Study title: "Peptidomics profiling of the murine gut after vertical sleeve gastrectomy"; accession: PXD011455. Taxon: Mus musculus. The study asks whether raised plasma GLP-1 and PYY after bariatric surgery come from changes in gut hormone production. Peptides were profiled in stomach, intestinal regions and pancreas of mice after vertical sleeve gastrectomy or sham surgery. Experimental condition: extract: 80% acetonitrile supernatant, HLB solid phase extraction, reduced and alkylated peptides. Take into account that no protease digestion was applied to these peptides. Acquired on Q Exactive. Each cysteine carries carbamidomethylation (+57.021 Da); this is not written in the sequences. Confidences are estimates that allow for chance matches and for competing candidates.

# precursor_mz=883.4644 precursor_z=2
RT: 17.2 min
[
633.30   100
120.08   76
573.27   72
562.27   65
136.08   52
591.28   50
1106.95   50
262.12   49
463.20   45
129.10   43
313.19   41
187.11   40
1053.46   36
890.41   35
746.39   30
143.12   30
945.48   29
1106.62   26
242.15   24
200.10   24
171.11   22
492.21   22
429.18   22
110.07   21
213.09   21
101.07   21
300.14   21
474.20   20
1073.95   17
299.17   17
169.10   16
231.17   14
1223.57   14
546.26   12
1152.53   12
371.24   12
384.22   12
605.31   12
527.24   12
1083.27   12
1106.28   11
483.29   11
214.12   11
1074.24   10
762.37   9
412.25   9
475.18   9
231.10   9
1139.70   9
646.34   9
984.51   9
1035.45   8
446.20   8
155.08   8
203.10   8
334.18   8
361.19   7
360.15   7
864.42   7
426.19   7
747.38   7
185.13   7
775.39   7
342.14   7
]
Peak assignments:
231.17,y2 +VL
231.10,b2 +ET
492.21,b4 +FN
591.28,b5 +V
890.41,b8 +PAM
1053.46,b9 +Y
1152.53,b10 +V
1223.57,b11 +A
412.25,y4-H2O
213.09,b2-H2O
360.15,b3-H2O
474.20,b4-H2O
475.18,b4-NH3
573.27,b5-H2O
203.10,a2
299.17,int QAV
300.14,int PAM
313.19,int AIQ
334.18,int YVA
361.19,int FNV
384.22,int AIQA
463.20,int PAMY
562.27,int PAMYV
633.30,int PAMYVA
101.07,imm(Q)
120.08,imm(F)
136.08,imm(Y)
Top candidate: ETFNVPAMYVAIQAVL 0.99
Chemical formula: C82H128N18O23S; Mass error: +1.2 ppm; Intensity explained: 55%; Bond coverage: 8 of 15; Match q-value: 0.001